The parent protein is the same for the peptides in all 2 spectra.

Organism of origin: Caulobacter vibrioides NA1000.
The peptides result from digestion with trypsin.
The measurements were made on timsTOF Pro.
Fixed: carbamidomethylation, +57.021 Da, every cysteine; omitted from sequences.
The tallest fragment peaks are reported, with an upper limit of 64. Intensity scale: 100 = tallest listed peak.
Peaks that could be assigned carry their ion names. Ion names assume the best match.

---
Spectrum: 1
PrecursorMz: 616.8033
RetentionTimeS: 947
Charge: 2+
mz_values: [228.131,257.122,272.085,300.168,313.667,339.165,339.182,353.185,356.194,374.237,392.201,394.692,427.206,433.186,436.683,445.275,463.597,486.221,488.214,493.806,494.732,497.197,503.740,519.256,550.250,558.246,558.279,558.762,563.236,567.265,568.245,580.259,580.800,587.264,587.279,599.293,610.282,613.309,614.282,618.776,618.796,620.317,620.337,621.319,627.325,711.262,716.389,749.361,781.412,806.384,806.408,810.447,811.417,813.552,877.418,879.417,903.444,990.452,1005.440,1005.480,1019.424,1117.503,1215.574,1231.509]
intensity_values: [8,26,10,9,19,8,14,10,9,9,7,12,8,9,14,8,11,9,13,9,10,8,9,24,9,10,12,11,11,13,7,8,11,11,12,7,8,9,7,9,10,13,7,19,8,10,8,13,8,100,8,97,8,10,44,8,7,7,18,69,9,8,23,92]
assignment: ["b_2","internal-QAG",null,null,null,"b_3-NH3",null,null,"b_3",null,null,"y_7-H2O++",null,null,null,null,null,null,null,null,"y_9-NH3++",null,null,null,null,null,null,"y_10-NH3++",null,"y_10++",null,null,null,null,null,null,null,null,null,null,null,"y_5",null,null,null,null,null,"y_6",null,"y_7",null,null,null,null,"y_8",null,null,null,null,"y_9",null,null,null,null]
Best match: VQQAGETLCRA [probable, 90%]; or VQQAGETICRA [outside chance, 10%]

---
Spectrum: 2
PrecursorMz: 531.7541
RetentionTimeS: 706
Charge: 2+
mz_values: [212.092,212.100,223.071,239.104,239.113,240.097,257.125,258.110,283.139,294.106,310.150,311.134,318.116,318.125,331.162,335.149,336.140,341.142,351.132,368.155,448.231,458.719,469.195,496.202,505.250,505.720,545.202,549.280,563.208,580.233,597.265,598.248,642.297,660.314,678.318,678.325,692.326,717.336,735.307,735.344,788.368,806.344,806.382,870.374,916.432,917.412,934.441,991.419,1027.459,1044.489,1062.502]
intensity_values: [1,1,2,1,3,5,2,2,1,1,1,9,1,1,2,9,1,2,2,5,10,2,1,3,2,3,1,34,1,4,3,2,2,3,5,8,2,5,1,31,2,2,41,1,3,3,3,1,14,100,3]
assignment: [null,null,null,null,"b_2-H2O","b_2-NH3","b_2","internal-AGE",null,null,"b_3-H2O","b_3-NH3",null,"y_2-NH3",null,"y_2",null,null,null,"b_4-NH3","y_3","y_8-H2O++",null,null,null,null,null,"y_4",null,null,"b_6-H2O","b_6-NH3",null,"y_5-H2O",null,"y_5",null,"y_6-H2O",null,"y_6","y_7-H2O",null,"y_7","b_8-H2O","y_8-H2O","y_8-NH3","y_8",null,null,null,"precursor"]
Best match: QQAGETLCR [probable, 90%]; or QQAGETICR [outside chance, 10%]

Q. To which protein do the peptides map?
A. UrcA family protein (CCNA_03906, A0A0H3IFN4).

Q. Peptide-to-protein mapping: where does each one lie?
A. VQQAGETLCRA (59-69), QQAGETLCR (60-68).

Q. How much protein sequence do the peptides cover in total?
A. 9% coverage, from 11 of 117 residues.